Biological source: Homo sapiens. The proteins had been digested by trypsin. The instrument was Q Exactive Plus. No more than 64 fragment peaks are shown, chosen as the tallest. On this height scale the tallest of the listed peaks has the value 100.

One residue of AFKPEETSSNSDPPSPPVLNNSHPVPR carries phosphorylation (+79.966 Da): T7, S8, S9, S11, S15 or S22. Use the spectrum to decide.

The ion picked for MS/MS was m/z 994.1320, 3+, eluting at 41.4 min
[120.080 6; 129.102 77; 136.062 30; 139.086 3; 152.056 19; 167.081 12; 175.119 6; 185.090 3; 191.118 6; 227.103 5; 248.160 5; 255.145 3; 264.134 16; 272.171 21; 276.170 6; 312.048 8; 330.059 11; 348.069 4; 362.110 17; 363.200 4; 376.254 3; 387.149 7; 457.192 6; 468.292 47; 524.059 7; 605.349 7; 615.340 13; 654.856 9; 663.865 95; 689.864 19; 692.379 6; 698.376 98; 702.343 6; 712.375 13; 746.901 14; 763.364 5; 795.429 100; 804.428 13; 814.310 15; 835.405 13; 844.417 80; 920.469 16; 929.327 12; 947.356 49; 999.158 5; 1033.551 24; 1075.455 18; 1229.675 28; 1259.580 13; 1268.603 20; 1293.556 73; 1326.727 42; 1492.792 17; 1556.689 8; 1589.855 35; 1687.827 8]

The peptide is AFKPEETSSNSDPPS(ph)PPVLNNSHPVPR; the site is S15. For y15^2 at 844.417, b12 at 1293.556 and y15 at 1687.827, S15 gives a match and placement on S11 gives none. The modification must be on S15, not on S9, to fit y15^2 at 844.417, b12 at 1293.556 and y15 at 1687.827. Ion evidence (y15^2 at 844.417, b12 at 1293.556 and y15 at 1687.827) fits S15, not S8.

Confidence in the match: 99%
What each peak is: {"Imm-F": 120.080, "y1": 175.119, "a2": 191.118, "PE internal": 227.103, "y2-NH3": 255.145, "y2": 272.171, "FK internal": 276.170, "PPS(ph) internal": 362.110, "PEET internal": 457.192, "y4": 468.292, "y5": 605.349, "y11^2": 615.340, "y12-H2O^2": 654.856, "y12^2": 663.865, "y6": 692.379, "y13-H3PO4^2": 698.376, "b6": 702.343, "y14-H3PO4^2": 746.901, "y15-H3PO4^2": 795.429, "y15-H2O^2": 835.405, "y15^2": 844.417, "y8": 920.469, "y9": 1033.551, "y11": 1229.675, "y24-H3PO4^2": 1268.603, "b12": 1293.556, "y12": 1326.727, "y14-H3PO4": 1492.792, "b15-H3PO4": 1556.689, "y15-H3PO4": 1589.855, "y15": 1687.827}